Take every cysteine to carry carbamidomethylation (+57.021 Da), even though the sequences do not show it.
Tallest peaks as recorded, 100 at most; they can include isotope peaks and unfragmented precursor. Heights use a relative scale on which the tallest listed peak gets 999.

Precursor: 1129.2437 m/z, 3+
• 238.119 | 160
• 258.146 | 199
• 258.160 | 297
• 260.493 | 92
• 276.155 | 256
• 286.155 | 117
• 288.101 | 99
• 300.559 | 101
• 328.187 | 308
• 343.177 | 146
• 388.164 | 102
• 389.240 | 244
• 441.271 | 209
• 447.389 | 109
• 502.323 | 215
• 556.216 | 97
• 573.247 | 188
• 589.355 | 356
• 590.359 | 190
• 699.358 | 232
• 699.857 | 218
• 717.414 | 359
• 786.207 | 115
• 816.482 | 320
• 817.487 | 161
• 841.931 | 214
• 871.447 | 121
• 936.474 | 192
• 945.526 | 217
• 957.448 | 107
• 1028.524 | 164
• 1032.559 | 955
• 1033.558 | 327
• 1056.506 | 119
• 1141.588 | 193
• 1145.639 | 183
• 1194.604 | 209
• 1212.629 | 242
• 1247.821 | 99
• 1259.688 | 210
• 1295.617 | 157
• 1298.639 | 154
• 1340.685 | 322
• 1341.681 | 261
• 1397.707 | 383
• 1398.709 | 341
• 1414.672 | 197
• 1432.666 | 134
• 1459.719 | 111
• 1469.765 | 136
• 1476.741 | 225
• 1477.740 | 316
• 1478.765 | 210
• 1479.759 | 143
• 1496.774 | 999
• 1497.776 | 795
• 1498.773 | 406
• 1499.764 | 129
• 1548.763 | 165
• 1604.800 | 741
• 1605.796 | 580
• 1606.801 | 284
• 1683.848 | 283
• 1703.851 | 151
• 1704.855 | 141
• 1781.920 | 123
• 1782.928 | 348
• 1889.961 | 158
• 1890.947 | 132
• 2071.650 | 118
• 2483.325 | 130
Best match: VVELFDVTHTAQGVWVGAGCNLSEVQSLLEK, 99%
PTMs: only the fixed ones
Chemical formula: C150H237N39O48S
Monoisotopic mass: 3384.7024 Da
Precursor mass error: +2.0 ppm
Bond coverage: 20 of 30
Taxon: Sparus aurata
Observed mass: 3384.709 Da
Order not fixed by the main ion series: V1-E3, F5-T10, G17-A18, G19-C20, E30-K31
Ions assigned:
y2-H2O 258.146
int(VW-CO) 258.160
y2 276.155
int(VW) 286.155
b3 328.187
int(GVW) 343.177
int(CNL) 388.164
y3 389.240
b4 441.271
y4 502.323
y5 589.355
y5 M+1 590.359
b13++ 699.358
b13++ M+1 699.857
y6 717.414
y7 816.482
y7 M+1 817.487
b15++ 841.931
y17-H2O++ 936.474
y8 945.526
y9 1032.559
y9 M+1 1033.558
b10 1141.588
y10 1145.639
b11 1212.629
y11 1259.688
b12 1340.685
b12 M+1 1341.681
b13 1397.707
b13 M+1 1398.709
y13-NH3 1459.719
y13 1476.741
y13 M+1 1477.740
b14-H2O 1478.765
b14-H2O M+1 1479.759
b14 1496.774
b14 M+1 1497.776
b14 M+2 1498.773
b14 M+3 1499.764
y15 1604.800
y15 M+1 1605.796
y15 M+2 1606.801
y16 1703.851
y16 M+1 1704.855
b16 1781.920

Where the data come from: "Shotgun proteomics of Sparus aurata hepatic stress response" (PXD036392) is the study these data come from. The sample was taken from Sparus aurata. Recorded for this sample: material: liver; trial: net handling; time: 45 days. Proteins were cut into peptides with trypsin. Instrument = Q Exactive.